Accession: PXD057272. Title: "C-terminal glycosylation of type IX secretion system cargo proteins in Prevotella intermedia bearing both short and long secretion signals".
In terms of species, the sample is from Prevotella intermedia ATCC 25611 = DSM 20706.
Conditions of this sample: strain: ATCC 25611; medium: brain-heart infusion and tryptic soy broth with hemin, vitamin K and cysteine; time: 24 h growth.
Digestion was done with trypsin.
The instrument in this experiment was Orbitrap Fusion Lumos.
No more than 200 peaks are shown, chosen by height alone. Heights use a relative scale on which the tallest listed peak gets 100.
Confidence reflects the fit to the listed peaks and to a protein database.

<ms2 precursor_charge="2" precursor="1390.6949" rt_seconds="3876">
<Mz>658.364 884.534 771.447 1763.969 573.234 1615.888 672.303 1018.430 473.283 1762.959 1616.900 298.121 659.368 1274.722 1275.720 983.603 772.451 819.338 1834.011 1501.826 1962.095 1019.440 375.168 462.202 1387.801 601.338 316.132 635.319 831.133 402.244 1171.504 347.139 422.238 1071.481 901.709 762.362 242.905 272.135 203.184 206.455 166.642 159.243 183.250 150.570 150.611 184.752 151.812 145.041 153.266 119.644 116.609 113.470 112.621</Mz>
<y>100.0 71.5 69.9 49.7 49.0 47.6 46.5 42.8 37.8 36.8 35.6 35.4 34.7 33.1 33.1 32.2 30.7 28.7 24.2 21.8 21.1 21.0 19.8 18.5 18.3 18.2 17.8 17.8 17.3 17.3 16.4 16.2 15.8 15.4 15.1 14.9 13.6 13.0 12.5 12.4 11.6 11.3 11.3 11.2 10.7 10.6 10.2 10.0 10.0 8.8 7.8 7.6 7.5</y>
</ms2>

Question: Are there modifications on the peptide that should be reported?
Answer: Yes. To be listed: acetylation on the N-terminus, carbamidomethylation on C2 and oxidation on M6.

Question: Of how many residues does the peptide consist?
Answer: 25 residues.

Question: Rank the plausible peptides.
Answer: (ac)-IC(cam)EQVM(ox)QAFGGNIYQVIIGGAALNR (fairly confident, 90%)

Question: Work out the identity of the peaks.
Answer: 272.135 -> y(2)-NH3, 298.121 -> b(2)-H2O, 316.132 -> b(2), 347.139 -> M(ox)QA internal, 375.168 -> QVM(ox) internal, 402.244 -> y(3), 473.283 -> y(4), 573.234 -> b(4), 601.338 -> y(6), 658.364 -> y(7), 659.368 -> y(7)+i, 672.303 -> b(5), 771.447 -> y(8), 772.451 -> y(8)+i, 819.338 -> b(6), 884.534 -> y(9), 983.603 -> y(10), 1018.430 -> b(8), 1019.440 -> b(8)+i, 1274.722 -> y(12), 1275.720 -> y(12)+i, 1387.801 -> y(13), 1501.826 -> y(14), 1615.888 -> y(16), 1616.900 -> y(16)+i, 1762.959 -> y(17), 1763.969 -> y(17)+i, 1834.011 -> y(18)